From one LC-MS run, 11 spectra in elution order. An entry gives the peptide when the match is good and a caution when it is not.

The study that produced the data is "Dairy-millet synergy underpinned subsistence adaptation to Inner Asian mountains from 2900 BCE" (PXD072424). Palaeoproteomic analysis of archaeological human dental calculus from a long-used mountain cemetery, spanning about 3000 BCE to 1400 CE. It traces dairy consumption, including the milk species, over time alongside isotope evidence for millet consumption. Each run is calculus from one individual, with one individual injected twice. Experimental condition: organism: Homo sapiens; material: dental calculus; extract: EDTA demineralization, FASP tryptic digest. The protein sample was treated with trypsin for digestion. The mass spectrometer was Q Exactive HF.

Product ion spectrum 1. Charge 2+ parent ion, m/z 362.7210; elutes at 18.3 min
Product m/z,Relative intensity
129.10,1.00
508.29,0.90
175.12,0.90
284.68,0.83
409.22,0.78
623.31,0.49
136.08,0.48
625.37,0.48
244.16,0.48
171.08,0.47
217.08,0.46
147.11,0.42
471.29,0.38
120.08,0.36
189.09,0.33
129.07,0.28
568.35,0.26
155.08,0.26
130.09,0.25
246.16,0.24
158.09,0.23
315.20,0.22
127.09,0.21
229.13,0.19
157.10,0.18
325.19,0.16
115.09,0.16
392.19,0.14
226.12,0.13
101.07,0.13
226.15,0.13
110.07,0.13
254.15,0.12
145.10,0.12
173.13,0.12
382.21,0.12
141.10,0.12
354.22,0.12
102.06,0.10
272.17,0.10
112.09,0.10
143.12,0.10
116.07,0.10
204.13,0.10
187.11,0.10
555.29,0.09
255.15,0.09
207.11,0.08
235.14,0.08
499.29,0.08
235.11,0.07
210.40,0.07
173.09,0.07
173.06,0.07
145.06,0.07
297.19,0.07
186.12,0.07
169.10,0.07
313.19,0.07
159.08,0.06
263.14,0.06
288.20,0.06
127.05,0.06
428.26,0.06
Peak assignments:
- a2, 129.10
- y1-NH3, 130.09
- y1, 147.11
- b2, 157.10
- a3, 226.15
- y2, 244.16
- b3, 254.15
- y6²⁺, 284.68
- y3-H2O, 297.19
- y7²⁺, 313.19
- y3, 315.20
- PGVA internal, 325.19
- y5, 471.29
- y6, 568.35
- y7, 625.37
Shortlist:
1. VGPGVAPK, 85%
Calculated monoisotopic mass: 723.4279 Da; Measured neutral mass: 723.427 Da

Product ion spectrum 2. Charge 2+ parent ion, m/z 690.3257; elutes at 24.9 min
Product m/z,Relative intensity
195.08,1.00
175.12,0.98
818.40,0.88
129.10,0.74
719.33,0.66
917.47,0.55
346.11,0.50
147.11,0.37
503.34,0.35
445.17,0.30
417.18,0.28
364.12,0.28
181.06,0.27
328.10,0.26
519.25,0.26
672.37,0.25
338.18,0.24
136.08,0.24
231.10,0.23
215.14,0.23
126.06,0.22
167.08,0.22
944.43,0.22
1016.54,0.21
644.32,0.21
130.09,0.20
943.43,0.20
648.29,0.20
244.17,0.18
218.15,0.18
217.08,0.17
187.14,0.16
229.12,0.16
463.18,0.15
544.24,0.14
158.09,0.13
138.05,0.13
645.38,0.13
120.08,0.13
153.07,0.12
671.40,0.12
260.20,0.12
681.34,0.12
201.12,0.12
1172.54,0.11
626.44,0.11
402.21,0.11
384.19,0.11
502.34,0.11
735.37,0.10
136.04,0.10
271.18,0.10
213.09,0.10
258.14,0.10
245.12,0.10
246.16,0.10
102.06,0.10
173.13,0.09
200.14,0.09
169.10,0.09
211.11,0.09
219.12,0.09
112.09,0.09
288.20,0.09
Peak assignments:
- a1, 102.06
- R-NH3 immonium, 112.09
- y1-NH3, 158.09
- y1, 175.12
- b2, 217.08
- b3-H2O, 346.11
- b3, 364.12
- b4-H2O, 445.17
- b4, 463.18
- y5, 519.25
- b5-H2O, 544.24
- y6, 648.29
- y7, 719.33
- y8, 818.40
- y9, 917.47
- y10, 1016.54
Shortlist:
1. ESM(ox)VVVAEGATDR, 99%
Calculated monoisotopic mass: 1378.6398 Da; Measured neutral mass: 1378.637 Da

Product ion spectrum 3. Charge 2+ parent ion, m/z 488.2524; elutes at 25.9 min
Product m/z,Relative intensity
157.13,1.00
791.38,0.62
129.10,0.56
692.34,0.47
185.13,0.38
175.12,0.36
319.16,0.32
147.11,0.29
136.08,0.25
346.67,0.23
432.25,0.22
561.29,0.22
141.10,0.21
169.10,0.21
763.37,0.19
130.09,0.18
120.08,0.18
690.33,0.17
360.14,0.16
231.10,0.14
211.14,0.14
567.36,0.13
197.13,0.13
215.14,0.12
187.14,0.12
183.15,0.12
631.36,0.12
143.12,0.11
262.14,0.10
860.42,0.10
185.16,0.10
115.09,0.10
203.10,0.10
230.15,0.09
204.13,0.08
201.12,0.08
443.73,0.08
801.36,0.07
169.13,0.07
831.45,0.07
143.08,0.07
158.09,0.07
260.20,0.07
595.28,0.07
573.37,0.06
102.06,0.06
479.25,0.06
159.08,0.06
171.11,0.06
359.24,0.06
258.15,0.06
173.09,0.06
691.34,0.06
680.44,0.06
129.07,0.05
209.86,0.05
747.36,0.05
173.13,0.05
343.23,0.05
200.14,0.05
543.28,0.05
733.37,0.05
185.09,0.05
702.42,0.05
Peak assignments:
- E immonium, 102.06
- y1-H2O, 129.10
- y1-NH3, 130.09
- y1, 147.11
- a2, 157.13
- b2, 185.13
- y2, 262.14
- y3, 319.16
- TEE internal, 360.14
- y4, 432.25
- y8-H2O²⁺, 443.73
- precursor-H2O²⁺, 479.25
- y5-H2O, 543.28
- y5, 561.29
- y6, 690.33
- y7, 791.38
Shortlist:
1. ALTEEIGDK, 99%
Calculated monoisotopic mass: 974.4920 Da; Measured neutral mass: 974.490 Da

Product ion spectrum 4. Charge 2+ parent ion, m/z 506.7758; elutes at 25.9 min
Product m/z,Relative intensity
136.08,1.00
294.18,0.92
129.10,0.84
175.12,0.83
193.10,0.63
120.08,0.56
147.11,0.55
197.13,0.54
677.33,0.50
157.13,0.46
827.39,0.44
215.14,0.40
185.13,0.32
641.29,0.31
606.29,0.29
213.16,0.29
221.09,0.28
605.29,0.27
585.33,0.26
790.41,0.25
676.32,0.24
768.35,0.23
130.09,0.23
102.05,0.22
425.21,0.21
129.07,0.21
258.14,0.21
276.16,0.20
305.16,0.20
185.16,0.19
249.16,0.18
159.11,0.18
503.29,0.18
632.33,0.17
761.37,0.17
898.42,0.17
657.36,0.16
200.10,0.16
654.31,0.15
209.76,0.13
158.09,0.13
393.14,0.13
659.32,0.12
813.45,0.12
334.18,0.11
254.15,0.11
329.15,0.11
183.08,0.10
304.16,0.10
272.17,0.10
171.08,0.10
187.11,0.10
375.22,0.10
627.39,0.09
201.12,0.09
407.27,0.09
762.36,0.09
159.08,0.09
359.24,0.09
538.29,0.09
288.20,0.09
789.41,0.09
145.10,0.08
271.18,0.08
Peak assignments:
- E immonium, 102.05
- y1-NH3, 158.09
- y1, 175.12
- b2-NH3, 183.08
- b2, 200.10
- y2-NH3, 271.18
- y2, 288.20
- b3, 329.15
- y3, 359.24
- y5, 585.33
- b6, 654.31
- y7, 813.45
Shortlist:
1. AQEVPEAIR, 80%
Measured neutral mass: 1011.537 Da

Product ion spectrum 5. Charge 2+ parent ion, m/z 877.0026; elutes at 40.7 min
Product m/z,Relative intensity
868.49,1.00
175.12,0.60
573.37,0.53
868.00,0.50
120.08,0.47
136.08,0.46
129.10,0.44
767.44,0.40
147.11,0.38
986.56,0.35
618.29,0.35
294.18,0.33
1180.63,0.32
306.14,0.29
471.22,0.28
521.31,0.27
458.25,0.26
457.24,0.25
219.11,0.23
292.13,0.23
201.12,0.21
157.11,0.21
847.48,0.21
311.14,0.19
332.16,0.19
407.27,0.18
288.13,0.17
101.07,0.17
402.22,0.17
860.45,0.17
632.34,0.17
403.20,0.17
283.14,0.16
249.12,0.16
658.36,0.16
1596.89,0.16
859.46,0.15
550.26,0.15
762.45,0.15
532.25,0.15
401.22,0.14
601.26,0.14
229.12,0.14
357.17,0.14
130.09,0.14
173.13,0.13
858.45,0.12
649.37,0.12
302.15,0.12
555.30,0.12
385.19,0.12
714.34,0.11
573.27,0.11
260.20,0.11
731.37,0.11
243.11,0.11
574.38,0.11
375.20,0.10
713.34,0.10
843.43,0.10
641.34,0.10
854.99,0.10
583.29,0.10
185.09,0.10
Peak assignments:
- y1-H2O, 157.11
- y1, 175.12
- DALG internal, 357.17
- y5, 573.37
- b13-H2O²⁺, 632.34
- b13²⁺, 641.34
- b7, 767.44
- precursor-H2O²⁺, 868.00
- precursor-NH3²⁺, 868.49
- y10, 986.56
- b12, 1180.63
- y16, 1596.89
Shortlist:
1. RPVVVTDALGGDTIAIR, 90%
Calculated monoisotopic mass: 1751.9894 Da; Measured neutral mass: 1751.991 Da

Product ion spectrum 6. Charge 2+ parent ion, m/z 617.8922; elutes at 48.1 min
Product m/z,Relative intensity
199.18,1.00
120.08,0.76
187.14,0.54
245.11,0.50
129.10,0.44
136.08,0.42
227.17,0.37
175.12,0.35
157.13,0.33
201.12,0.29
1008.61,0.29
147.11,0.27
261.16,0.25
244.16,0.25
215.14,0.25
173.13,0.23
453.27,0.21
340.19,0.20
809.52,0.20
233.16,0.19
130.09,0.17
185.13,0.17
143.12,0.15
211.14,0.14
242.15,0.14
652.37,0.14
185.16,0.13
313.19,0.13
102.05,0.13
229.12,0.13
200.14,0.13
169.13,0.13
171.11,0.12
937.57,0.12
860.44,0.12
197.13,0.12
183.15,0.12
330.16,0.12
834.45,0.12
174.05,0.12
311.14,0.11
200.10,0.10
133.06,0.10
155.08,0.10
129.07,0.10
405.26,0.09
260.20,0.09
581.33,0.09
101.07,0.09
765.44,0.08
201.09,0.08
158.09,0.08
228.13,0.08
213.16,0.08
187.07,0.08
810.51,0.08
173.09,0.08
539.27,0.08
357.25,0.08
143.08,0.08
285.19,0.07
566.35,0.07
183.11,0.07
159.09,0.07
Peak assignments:
- E immonium, 102.05
- y1-H2O, 129.10
- y1-NH3, 130.09
- y1, 147.11
- a2, 199.18
- AGA internal, 200.10
- b2, 227.17
- IAG internal, 242.15
- y2, 244.16
- IAGA internal, 313.19
- PLE internal, 340.19
- y3, 357.25
- y7²⁺, 405.26
- PLEI internal, 453.27
- PLEIL internal, 566.35
- b8, 765.44
- y7, 809.52
- y9, 937.57
- y10, 1008.61
Shortlist:
1. LIAGAPLEILPK, 90%
Calculated monoisotopic mass: 1233.7697 Da; Measured neutral mass: 1233.770 Da

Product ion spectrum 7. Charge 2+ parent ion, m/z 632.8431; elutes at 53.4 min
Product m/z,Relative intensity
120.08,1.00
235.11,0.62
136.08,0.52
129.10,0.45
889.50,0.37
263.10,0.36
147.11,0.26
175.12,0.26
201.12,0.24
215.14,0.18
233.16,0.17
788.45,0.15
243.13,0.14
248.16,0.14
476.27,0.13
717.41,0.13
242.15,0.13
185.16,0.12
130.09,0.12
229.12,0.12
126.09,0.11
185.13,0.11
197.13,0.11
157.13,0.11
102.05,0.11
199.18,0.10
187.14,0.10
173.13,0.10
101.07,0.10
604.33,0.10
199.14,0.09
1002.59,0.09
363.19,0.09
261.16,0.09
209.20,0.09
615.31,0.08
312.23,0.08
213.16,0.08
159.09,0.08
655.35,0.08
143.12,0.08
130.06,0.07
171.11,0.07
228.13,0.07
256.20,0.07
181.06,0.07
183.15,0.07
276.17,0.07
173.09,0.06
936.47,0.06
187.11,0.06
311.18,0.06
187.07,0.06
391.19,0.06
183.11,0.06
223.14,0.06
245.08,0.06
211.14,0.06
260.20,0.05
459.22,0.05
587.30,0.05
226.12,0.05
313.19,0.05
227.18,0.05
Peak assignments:
- Q immonium, 101.07
- F immonium, 120.08
- y1-H2O, 129.10
- y1-NH3, 130.09
- y1, 147.11
- AL-CO internal, 157.13
- TA internal, 173.09
- AL internal, 185.13
- IT-CO internal, 187.14
- IT-H2O internal, 197.13
- LD-CO internal, 201.12
- IT internal, 215.14
- LD internal, 229.12
- FI-CO internal, 233.16
- a2, 235.11
- LQ internal, 242.15
- y2, 248.16
- FI internal, 261.16
- b2, 263.10
- ALQ internal, 313.19
- y3, 363.19
- b4-H2O, 459.22
- y4, 476.27
- y5-NH3, 587.30
- y5, 604.33
- y6, 717.41
- y7, 788.45
- y8, 889.50
- y9, 1002.59
Shortlist:
1. DFITALQLDTK, 99%
Calculated monoisotopic mass: 1263.6711 Da; Measured neutral mass: 1263.672 Da

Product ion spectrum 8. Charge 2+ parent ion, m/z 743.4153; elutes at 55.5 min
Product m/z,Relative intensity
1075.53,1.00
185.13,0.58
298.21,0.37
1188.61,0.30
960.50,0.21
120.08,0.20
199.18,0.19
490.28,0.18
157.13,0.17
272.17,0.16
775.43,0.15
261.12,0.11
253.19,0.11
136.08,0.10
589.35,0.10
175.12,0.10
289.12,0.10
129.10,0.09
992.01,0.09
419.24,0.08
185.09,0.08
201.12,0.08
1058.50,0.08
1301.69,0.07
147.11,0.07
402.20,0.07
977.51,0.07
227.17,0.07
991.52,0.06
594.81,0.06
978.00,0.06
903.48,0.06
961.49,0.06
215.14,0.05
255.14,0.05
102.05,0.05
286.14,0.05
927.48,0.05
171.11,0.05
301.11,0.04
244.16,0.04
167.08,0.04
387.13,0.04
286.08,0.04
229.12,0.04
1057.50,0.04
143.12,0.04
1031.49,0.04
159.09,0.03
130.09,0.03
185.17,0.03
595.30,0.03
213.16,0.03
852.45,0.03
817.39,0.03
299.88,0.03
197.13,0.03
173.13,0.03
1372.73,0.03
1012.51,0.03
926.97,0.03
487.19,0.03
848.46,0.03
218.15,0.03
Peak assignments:
- F immonium, 120.08
- VA-CO internal, 143.12
- a2, 157.13
- W immonium, 159.09
- VA internal, 171.11
- y1, 175.12
- b2, 185.13
- LI-CO internal, 199.18
- ID-CO internal, 201.12
- LI internal, 227.17
- ID internal, 229.12
- y2-NH3, 255.14
- y2, 272.17
- IDG internal, 286.14
- b3, 298.21
- DGQ internal, 301.11
- y3, 419.24
- DGQW internal, 487.19
- y4, 490.28
- y5, 589.35
- y10²⁺, 594.81
- y6, 775.43
- y7, 903.48
- y8, 960.50
- y9-NH3, 1058.50
- y9, 1075.53
- y10, 1188.61
- y11, 1301.69
- y12, 1372.73
Shortlist:
1. LALIDGQWVAFPR, 99%
Calculated monoisotopic mass: 1484.8140 Da; Measured neutral mass: 1484.816 Da

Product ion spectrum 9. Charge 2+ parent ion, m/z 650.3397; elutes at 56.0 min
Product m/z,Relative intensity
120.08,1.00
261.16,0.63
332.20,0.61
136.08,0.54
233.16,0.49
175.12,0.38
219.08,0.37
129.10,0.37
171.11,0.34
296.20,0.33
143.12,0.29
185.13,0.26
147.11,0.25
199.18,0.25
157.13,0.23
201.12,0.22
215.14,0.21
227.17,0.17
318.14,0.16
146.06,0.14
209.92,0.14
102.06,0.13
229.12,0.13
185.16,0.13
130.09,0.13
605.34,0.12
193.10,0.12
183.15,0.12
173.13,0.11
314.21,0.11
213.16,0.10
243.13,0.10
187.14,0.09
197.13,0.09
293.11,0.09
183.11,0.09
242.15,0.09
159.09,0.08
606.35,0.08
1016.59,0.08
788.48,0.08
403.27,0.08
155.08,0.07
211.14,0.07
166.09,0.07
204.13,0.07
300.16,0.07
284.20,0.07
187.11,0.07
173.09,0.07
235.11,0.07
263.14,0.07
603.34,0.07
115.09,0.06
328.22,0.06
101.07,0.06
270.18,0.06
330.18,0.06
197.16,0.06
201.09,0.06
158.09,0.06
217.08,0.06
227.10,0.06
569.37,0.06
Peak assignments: none
Shortlist: unknown
Measured neutral mass: 1298.665 Da

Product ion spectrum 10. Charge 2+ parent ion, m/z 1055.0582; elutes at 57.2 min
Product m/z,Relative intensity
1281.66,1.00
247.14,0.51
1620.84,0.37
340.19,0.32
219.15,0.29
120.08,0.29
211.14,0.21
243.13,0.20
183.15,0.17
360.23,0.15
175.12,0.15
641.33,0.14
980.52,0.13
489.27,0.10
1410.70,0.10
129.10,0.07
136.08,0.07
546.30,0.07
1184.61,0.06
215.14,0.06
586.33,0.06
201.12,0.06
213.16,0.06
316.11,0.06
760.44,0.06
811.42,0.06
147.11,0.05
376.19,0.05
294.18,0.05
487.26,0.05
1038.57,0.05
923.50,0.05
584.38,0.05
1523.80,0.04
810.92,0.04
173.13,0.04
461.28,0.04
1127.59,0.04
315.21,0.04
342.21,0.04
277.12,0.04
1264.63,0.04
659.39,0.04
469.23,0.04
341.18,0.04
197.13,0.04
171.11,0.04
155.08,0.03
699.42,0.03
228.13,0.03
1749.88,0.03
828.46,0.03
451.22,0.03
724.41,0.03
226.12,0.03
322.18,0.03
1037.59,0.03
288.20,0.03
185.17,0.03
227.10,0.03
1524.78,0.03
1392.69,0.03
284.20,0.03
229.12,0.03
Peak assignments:
- F immonium, 120.08
- Y immonium, 136.08
- PG internal, 155.08
- LG internal, 171.11
- SL-CO internal, 173.13
- y1, 175.12
- PL-CO internal, 183.15
- VI-CO internal, 185.17
- TL-H2O internal, 197.13
- SL internal, 201.12
- PL internal, 211.14
- VI internal, 213.16
- TL internal, 215.14
- a2, 219.15
- EP internal, 227.10
- IE internal, 243.13
- b2, 247.14
- y2, 288.20
- IEP-H2O internal, 322.18
- IEP internal, 340.19
- VIE internal, 342.21
- b3, 360.23
- a4, 461.28
- EPLE internal, 469.23
- b4, 489.27
- y5, 546.30
- b5, 586.33
- y12²⁺, 641.33
- y6, 659.39
- b6, 699.42
- y7, 760.44
- y15²⁺, 810.92
- y15²⁺ iso1, 811.42
- b7, 828.46
- y8, 923.50
- y9, 980.52
- y10, 1127.59
- y11, 1184.61
- y12-NH3, 1264.63
- y12, 1281.66
- y13-H2O, 1392.69
- y13, 1410.70
- y14, 1523.80
- b15, 1620.84
- y16, 1749.88
Shortlist:
1. FVIEPLEPGFGYTLGNSLR, 99%
Calculated monoisotopic mass: 2108.0942 Da; Measured neutral mass: 2108.102 Da

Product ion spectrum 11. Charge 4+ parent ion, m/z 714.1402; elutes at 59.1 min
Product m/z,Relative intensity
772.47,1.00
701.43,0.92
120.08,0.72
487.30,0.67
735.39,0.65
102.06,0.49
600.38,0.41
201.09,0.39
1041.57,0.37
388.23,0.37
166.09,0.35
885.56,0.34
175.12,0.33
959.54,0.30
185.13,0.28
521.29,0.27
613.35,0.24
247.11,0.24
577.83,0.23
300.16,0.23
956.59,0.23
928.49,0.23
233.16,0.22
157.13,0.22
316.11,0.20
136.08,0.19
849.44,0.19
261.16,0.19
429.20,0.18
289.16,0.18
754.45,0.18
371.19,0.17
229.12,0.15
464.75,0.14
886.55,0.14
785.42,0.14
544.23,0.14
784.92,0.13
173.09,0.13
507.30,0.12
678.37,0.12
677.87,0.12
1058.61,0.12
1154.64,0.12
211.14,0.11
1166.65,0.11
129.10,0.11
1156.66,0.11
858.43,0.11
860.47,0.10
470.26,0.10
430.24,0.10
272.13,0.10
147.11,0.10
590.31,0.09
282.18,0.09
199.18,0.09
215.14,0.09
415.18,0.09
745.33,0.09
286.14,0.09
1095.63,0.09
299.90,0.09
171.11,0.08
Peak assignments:
- E immonium, 102.06
- LA-CO internal, 157.13
- AT internal, 173.09
- y1, 175.12
- LA internal, 185.13
- AE internal, 201.09
- PL internal, 211.14
- TL internal, 215.14
- VE internal, 229.12
- b2, 247.11
- PLA internal, 282.18
- y2, 289.16
- VEA internal, 300.16
- AED internal, 316.11
- y3, 388.23
- AEDV internal, 415.18
- IAED internal, 429.20
- b9²⁺, 464.75
- y4, 487.30
- b10²⁺, 521.29
- b11²⁺, 577.83
- y5, 600.38
- b12²⁺, 613.35
- b13²⁺, 677.87
- b13²⁺ iso1, 678.37
- y6, 701.43
- b14²⁺, 735.39
- y7-H2O, 754.45
- y7, 772.47
- b15²⁺, 784.92
- b15²⁺ iso1, 785.42
- b16²⁺, 849.44
- y8, 885.56
- b9, 928.49
- y9, 956.59
- b10, 1041.57
Shortlist:
1. VM(ox)QSGKPLAIIAEDVEAEALATLVVNR, 99%
Calculated monoisotopic mass: 2852.5317 Da; Measured neutral mass: 2852.532 Da